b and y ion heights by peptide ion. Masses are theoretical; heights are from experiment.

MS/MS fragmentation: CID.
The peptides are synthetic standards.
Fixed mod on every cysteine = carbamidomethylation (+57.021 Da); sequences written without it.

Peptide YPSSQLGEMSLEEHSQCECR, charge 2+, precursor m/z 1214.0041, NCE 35
464.1922 3 y3
563.2460 3 b5
624.2228 21 y4
676.3301 6 b6
717.7905 1 y11^2
733.3515 2 b7
752.2814 13 y5
783.3107 5 y12^2
839.3135 74 y6
847.8320 3 y13^2
862.3941 16 b8
876.3427 8 y14^2
932.8848 14 y15^2
976.3724 96 y7
993.4346 14 b9
996.9141 7 y16^2
1040.4301 45 y17^2
1080.4667 5 b10
1083.9460 100 y18^2
1105.4149 88 y8
1126.9482 3 b19^2
1132.4724 34 y19^2
1193.5507 8 b11
1234.4575 73 y9
1322.5933 18 b12
1347.5416 46 y10
1434.5736 92 y11
1451.6359 20 b13
1565.6141 75 y12
1588.6948 55 b14
1675.7268 15 b15
1694.6567 16 y13
1751.6782 81 y14
1803.7854 15 b16
1864.7622 32 y15
1963.8160 5 b17
1992.8208 3 y16

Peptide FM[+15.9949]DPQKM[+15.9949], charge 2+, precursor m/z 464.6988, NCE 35
166.0532 32 y1
260.1334 2 y4^2
294.1482 29 y2
295.1111 39 b2
317.6469 5 y5^2
382.1758 22 b6^2
391.1646 17 y6^2
410.1380 76 b3
422.2068 15 y3
507.1908 2 b4
519.2595 90 y4
634.2865 100 y5
635.2494 54 b5
763.3444 59 b6
781.3219 12 y6

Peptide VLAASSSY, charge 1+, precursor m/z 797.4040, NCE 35
269.1132 11 y2
284.1969 18 b3
355.2340 36 b4
356.1452 9 y3
442.2660 59 b5
443.1772 32 y4
514.2144 59 y5
529.2980 66 b6
585.2515 96 y6
616.3301 100 b7
698.3356 7 y7

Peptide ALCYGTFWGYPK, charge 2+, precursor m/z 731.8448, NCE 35
244.1656 16 y2
345.1591 17 b3
407.2289 19 y3
464.2504 18 y4
508.2224 6 b4
565.2439 6 b5
639.7842 100 y10^2
650.3297 17 y5
666.2916 6 b6
696.3263 5 y11^2
797.3981 14 y6
813.3600 7 b7
898.4457 13 y7
955.4672 45 y8
999.4393 12 b8
1056.4608 22 b9
1118.5305 50 y9
1219.5240 45 b10
1278.5612 14 y10
1316.5769 2 b11

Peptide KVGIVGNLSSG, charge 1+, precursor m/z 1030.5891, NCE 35
363.1874 1 y4
398.2762 6 b4
477.2303 2 y5
497.3446 31 b5
534.2518 6 y6
554.3661 23 b6
633.3203 25 y7
668.4090 18 b7
746.4043 11 y8
781.4930 100 b8
803.4258 20 y9
868.5251 62 b9
902.4942 25 y10
955.5571 90 b10

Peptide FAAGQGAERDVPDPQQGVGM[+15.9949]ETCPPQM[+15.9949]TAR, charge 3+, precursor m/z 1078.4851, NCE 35
347.2037 1 y3
408.7053 8 y7^2
475.2299 1 b5
488.7206 1 y8^2
494.2391 3 y4
622.2977 1 y5
705.7941 4 y12^2
706.3337 3 b14^2
719.3505 5 y6
732.3311 1 b8
755.3284 2 y13^2
770.3630 2 b15^2
783.8391 11 y14^2
816.4033 95 y7
834.3923 10 b16^2
847.8684 13 y15^2
862.9030 8 b17^2
888.4323 3 b9
912.4372 40 b18^2
940.9479 4 b19^2
960.4241 100 y17^2
976.4339 16 y8
1003.4592 15 b10
1014.4656 14 b20^2
1017.9375 2 y18^2
1066.4639 50 y19^2
1102.5276 83 b11
1115.9982 13 y20^2
1129.5107 10 b22^2
1173.5116 4 y21^2
1199.5803 2 b12
1206.5242 8 y10
1209.5261 67 b23^2
1251.5621 3 y22^2
1258.0525 3 b24^2
1314.6073 49 b13
1351.6021 3 y24^2
1353.5596 4 y11
1370.6082 3 b26^2
1380.1127 9 y25^2
1410.5811 23 y12
1411.6600 25 b14
1444.1420 1 y26^2
1472.6527 2 y27^2
1494.6497 4 b28^2
1509.6494 3 y13
1530.1682 5 b29^2
1539.7186 8 b15
1566.6709 6 y14
1667.7772 6 b16
1724.7987 2 b17
1823.8671 3 b18

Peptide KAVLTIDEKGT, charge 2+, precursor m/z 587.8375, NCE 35
200.1394 6 b2
257.1734 2 b5^2
299.2078 14 b3
313.7154 5 b6^2
331.6714 2 y6^2
371.2289 5 b7^2
382.1953 5 y7^2
412.2918 47 b4
434.2245 36 y4
435.7502 10 b8^2
488.2715 12 y9^2
499.7977 28 b9^2
513.3395 75 b5
523.7900 13 y10^2
528.3084 10 b10^2
549.2515 36 y5
626.4236 33 b6
662.3356 47 y6
741.4505 43 b7
763.3832 100 y7
870.4931 13 b8
876.4673 69 y8
975.5357 57 y9
1046.5729 58 y10

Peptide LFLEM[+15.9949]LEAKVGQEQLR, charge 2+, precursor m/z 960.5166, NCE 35
416.2616 7 y3
545.3042 7 y4
673.3628 13 y5
709.3770 20 y12^2
730.3842 100 y6
773.8983 13 y13^2
816.9187 13 b14^2
829.4526 73 y7
830.4404 47 y14^2
892.4485 13 b7
903.9745 7 y15^2
1028.5847 60 y9
1157.6273 40 y10
1190.6489 27 b10
1270.7114 20 y11

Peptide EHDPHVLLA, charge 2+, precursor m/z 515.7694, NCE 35
203.1390 12 y2
267.1088 5 b2
316.2231 4 y3
358.1616 10 b6^2
382.1357 19 b3
382.7187 3 y7^2
415.2915 53 y4
451.2481 4 y8^2
471.2456 100 b8^2
616.2474 3 b5
649.4032 27 y6
715.3158 12 b6
764.4301 10 y7
828.3999 14 b7

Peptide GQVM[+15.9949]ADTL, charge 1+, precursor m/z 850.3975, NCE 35
432.1911 11 b4
503.2282 16 b5
566.2490 14 y5
618.2552 40 b6
665.3174 21 y6
719.3029 100 b7
793.3760 1 y7

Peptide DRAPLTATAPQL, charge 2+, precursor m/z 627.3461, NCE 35
260.1605 1 y2
272.1353 1 b2
343.1725 2 b3
357.2133 63 y3
428.2504 14 y4
440.2252 3 b4
449.2431 1 b9^2
497.7694 1 b10^2
529.2980 7 y5
553.3093 13 b5
561.7988 13 b11^2
600.3351 7 y6
654.3569 7 b6
701.3828 5 y7
725.3940 13 b7
826.4418 19 b8
897.4789 100 b9
911.5197 4 y9
982.5568 2 y10

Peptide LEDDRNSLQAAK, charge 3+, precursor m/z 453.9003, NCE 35
243.1339 11 b2
358.1609 2 b3
415.6856 1 b7^2
417.2456 4 y4
444.2565 3 y8^2
501.7700 7 y9^2
530.3297 1 y5
559.2834 100 y10^2
623.8047 40 y11^2
629.2889 1 b5

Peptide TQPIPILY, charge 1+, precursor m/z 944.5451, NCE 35
295.1652 4 y2
440.2504 9 b4
505.3021 100 y4
537.3031 2 b5
618.3861 2 y5
650.3872 10 b6
715.4389 90 y6
763.4713 48 b7